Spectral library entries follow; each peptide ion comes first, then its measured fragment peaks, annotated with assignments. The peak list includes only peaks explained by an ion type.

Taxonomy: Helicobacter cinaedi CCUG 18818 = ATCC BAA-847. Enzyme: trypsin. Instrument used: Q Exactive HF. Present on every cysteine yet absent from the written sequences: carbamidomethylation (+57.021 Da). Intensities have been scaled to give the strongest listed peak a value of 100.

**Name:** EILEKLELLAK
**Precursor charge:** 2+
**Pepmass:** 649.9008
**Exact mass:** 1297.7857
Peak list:
102.055,4% <a1+>
129.102,38% <y1-H2O+>
130.087,18% <y1-NH3+>
147.113,27% <y1+>
200.138,5% <y2-H2O+>
215.139,100% <a2+>
218.150,32% <y2+>
225.123,11% <b2-H2O+>
243.134,54% <b2+>
331.233,9% <y3+>
338.207,10% <b3-H2O+>
353.219,6% <internal LEK-H2O>
356.218,20% <b3+>
371.228,9% <internal LEK>
407.774,8% <y7++>
427.255,3% <internal ELLA>
444.321,12% <y4+>
463.290,4% <y8-H2O++>
467.251,3% <b4-H2O+>
484.316,9% <internal ILEK>
528.838,18% <y9++>
573.358,13% <y5+>
585.372,5% <y10++>
595.342,6% <b5-H2O+>
613.357,12% <b5+>
640.898,15% <precursor-H2O++>
668.437,5% <y6-H2O+>
686.444,34% <y6+>
708.432,13% <b6-H2O+>
726.437,17% <b6+>
814.540,32% <y7+>
837.475,7% <b7-H2O+>
855.482,8% <b7+>
943.582,30% <y8+>
950.563,9% <b8-H2O+>
968.558,8% <b8+>
1056.666,30% <y9+>
$$$$
Confidence: 0.99

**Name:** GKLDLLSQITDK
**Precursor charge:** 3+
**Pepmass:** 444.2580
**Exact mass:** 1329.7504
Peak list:
101.071,9% <Imm-Q>
129.102,96% <y1-H2O+>
130.087,28% <y1-NH3+>
147.113,54% <y1+>
186.123,26% <b2+>
244.129,8% <y2-H2O+>
245.111,7% <y2-NH3+>
262.140,50% <y2+>
281.198,21% <b3-H2O+>
299.208,15% <b3+>
329.181,7% <internal LSQ>
337.673,6% <y6-NH3++>
342.203,13% <internal LDL>
345.179,9% <y3-H2O+>
363.188,94% <y3+>
396.224,15% <b4-H2O+>
414.233,44% <b4+>
458.263,8% <y4-H2O+>
470.297,8% <internal KLDL>
476.273,60% <y4+>
499.323,18% <a5+>
509.307,12% <b5-H2O+>
527.318,88% <b5+>
586.318,11% <y5-H2O+>
587.306,42% <y5-NH3+>
604.334,16% <y5+>
612.405,6% <a6+>
640.403,15% <b6+>
673.344,9% <y6-H2O+>
674.334,6% <y6-NH3+>
691.363,100% <y6+>
$$$$
Confidence: 0.99

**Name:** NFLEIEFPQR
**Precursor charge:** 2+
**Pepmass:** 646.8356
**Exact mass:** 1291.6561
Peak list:
120.081,51% <Imm-F>
175.119,17% <y1+>
215.139,11% <internal LE-CO>
226.119,8% <internal PQ>
233.165,10% <internal FL-CO>
234.124,100% <a2+>
243.133,14% <internal LE>
261.159,6% <internal FL>
262.119,42% <b2+>
357.191,9% <b3-H2O+>
358.178,6% <b3-NH3+>
375.202,43% <b3+>
383.204,28% <y3-NH3+>
390.206,5% <internal FLE>
400.232,32% <y3+>
504.245,7% <b4+>
530.275,6% <y4-NH3+>
547.299,58% <y4+>
676.342,49% <y5+>
789.424,68% <y6+>
900.456,15% <y7-H2O+>
918.468,88% <y7+>
1031.554,88% <y8+>
$$$$
Confidence: 0.99